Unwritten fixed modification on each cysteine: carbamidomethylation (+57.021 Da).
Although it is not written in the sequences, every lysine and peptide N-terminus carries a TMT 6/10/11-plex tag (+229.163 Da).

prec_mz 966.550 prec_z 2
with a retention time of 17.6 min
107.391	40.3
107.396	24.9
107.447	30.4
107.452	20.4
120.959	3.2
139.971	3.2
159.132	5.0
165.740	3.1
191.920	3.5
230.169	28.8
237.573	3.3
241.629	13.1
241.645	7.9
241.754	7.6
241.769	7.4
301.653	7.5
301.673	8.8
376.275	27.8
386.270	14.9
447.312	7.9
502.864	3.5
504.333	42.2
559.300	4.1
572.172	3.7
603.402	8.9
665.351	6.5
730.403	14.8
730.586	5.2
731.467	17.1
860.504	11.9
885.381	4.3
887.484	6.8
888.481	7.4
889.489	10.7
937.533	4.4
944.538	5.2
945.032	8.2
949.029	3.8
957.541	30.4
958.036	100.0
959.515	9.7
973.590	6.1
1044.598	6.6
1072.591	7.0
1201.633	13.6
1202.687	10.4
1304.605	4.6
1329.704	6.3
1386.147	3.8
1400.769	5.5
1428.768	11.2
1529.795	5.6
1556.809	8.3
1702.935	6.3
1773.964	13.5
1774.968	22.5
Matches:
* RQSETQIEQVGAK - 99%
Modified residues: only the fixed ones
Molecular formula: C76[13C]8H144N22[15N]2O27
Monoisotopic mass: 1931.0842 Da
Explained intensity: 57%
Bonds covered: 9 of 12
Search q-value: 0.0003
Taxon: Oceanidesulfovibrio marinus
Assigned peaks: 230.169 = tag ion; 376.275 = y(1); 386.270 = b(1); 447.312 = y(2); 504.333 = y(3); 603.402 = y(4); 665.351 = b(9)^2; 730.403 = b(4); 731.467 = y(5); 860.504 = y(6); 957.541 = prec-18^2; 958.036 = prec-17^2; 959.515 = b(6); 973.590 = y(7); 1044.598 = a(7); 1072.591 = b(7); 1201.633 = b(8); 1202.687 = y(9); 1329.704 = b(9); 1400.769 = y(11)-18; 1428.768 = b(10); 1529.795 = y(12)-17; 1556.809 = b(12)

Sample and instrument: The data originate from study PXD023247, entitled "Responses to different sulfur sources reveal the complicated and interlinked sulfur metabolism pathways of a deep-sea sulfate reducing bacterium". Material from Oceanidesulfovibrio marinus was analysed. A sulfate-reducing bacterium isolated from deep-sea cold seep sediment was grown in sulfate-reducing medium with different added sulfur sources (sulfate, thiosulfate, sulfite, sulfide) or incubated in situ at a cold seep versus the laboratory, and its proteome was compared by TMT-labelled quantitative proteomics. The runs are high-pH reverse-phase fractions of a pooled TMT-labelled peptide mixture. Conditions of this sample: run type: fraction series; strain: CS1; material: cells. The peptides result from digestion with trypsin. The spectra come from Q Exactive Plus, and fragmentation was by HCD.